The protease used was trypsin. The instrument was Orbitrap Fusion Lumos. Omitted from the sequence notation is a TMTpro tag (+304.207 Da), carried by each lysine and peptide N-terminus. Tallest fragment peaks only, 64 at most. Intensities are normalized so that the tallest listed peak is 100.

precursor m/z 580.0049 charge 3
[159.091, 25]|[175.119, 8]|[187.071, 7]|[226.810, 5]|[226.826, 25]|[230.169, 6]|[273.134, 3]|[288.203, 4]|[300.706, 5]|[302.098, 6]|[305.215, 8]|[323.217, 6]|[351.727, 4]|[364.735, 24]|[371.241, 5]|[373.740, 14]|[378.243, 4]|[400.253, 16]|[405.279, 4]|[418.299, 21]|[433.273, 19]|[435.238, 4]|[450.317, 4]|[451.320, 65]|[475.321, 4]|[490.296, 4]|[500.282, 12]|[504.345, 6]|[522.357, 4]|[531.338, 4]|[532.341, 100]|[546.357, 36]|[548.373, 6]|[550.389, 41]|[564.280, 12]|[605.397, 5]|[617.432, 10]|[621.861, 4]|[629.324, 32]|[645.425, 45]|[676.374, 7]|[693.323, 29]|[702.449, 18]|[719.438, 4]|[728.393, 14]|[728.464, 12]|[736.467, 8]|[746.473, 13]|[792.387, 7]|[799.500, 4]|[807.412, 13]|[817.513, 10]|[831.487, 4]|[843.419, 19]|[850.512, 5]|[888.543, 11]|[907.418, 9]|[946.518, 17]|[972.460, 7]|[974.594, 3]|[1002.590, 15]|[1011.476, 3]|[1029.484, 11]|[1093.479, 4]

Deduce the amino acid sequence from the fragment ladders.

Precursor (3+) at m/z 580.0049: neutral mass 1736.993 Da.

Starting from water plus a proton (19.018), the y series reads from the C-terminus:
y1 451.320: +432.302 = K(+304.21)
y2 548.373: +97.053 = P
y3 605.397: +57.024 = G
y4 719.438: +114.041 = N
Last y ion to whole peptide (MH+): 1018.56 = a gap (residues unknown)

Stepping through the b ions from the N-terminus, beginning from a proton (1.007):
b1 433.273: +432.266 = Q with the terminal +304.21
b2 490.296: +57.023 = G
b3 676.374: +186.078 = W
b4 807.412: +131.038 = M

Between the cleavages of b 807.412 and y 719.438, by the precursor mass: 212.16 = a gap that could be L/I + V

Partial sequence: QGWM{212.16}NGPK.

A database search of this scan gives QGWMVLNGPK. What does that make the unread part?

212.16 = VL (calculated 212.152)
Its calculated mass is 1736.989 Da, and the precursor gives 1736.993.

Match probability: 99%
Explained peaks: 451.320 = y1, 159.091 = immonium W, 433.273 = b1, 807.412 = b4, 305.215 = intact tag, 676.374 = b3, 548.373 = y2, 605.397 = y3, 719.438 = y4, 405.279 = a1, 490.296 = b2
Probably mixed in: QLVTAANWVK (3+, m/z 580.02): 546.357 = b2, 550.389 = y2, 645.425 = b3, 736.467 = y3, 746.473 = b4, 817.513 = b5, 850.512 = y4, 888.543 = b6, 1002.590 = b7